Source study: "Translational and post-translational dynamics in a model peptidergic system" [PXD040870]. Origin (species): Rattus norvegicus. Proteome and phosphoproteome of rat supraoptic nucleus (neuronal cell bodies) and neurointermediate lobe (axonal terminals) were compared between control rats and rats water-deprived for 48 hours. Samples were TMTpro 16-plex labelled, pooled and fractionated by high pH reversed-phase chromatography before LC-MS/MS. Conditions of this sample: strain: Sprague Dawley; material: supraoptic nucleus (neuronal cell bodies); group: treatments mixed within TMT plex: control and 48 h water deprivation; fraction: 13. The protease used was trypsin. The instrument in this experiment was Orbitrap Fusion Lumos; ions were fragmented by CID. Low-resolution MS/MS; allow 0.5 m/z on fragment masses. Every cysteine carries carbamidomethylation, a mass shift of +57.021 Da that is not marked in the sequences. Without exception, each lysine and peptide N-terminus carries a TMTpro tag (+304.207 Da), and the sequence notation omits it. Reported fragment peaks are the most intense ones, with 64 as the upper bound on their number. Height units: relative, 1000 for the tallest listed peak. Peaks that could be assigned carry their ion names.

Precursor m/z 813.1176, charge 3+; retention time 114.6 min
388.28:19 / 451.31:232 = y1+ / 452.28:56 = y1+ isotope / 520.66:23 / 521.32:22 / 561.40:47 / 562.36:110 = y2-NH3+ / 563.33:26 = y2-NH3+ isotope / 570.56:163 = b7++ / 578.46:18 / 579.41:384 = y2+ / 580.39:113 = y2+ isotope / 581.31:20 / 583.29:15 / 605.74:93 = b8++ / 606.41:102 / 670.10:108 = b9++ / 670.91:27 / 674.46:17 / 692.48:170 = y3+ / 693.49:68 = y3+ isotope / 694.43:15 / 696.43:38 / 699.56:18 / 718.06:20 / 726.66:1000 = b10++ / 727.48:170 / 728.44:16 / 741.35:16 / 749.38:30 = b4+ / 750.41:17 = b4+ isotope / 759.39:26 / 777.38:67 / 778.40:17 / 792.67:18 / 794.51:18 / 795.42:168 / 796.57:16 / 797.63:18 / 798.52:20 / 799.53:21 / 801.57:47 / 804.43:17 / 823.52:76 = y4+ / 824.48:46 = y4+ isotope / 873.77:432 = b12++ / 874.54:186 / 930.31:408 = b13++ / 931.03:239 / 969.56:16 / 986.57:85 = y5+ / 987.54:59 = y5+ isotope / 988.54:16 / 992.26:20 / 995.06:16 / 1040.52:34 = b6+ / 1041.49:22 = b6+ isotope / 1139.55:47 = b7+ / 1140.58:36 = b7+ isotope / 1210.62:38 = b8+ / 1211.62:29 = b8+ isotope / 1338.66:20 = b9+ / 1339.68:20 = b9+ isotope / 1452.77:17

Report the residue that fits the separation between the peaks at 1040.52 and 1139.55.
Gap 99.03: valine (V), residue mass 99.07.

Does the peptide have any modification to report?
None.

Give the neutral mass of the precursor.
With 1.00728 as the proton mass, (m/z − 1.00728) × 3 = 2436.331 Da.

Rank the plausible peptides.
SLDEYQVAQLYMIQK (confidence 99%)

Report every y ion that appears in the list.
y1, y2, y3, y4 and y5.